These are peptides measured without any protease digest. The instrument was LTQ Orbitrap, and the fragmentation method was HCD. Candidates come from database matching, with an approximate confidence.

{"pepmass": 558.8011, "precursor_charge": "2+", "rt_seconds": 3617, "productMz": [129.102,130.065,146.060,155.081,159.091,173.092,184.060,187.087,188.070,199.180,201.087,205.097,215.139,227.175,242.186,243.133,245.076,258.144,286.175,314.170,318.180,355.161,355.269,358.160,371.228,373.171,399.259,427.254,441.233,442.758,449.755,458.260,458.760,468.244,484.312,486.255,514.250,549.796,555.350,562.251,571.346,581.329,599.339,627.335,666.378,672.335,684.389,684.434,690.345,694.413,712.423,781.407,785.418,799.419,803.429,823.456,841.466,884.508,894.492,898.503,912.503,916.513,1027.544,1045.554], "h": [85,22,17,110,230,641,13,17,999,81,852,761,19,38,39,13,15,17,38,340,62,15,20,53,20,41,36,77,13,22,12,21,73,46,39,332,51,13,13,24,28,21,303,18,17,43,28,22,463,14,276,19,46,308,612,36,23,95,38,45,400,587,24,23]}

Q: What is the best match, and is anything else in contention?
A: AEIIKEDLW 99%

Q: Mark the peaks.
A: 205.10 -> y1; 318.18 -> y2; 562.25 -> y4; 690.35 -> y5; 803.43 -> y6; 916.51 -> y7; 458.76 -> y7 2+; 1045.55 -> y8; 201.09 -> b2; 314.17 -> b3; 427.25 -> b4; 555.35 -> b5; 684.39 -> b6; 799.42 -> b7; 912.50 -> b8; 187.09 -> y1-H2O; 672.34 -> y5-H2O; 785.42 -> y6-H2O; 898.50 -> y7-H2O; 449.76 -> y7-H2O 2+; 1027.54 -> y8-H2O; 666.38 -> b6-H2O; 781.41 -> b7-H2O; 894.49 -> b8-H2O; 173.09 -> a2; 286.18 -> a3; 399.26 -> a4; 884.51 -> a8; 549.80 -> p-H2O 2+; 199.18 -> internal II-CO; 215.14 -> internal EI-CO; 227.18 -> internal II; 242.19 -> internal IK; 243.13 -> internal EI; 245.08 -> internal ED; 258.14 -> internal KE; 355.16 -> internal KED-H2O; 355.27 -> internal IIK; 358.16 -> internal EDL; 371.23 -> internal IKE; 373.17 -> internal KED; 484.31 -> internal EIIK; 486.26 -> internal IKED; 159.09 -> immonium W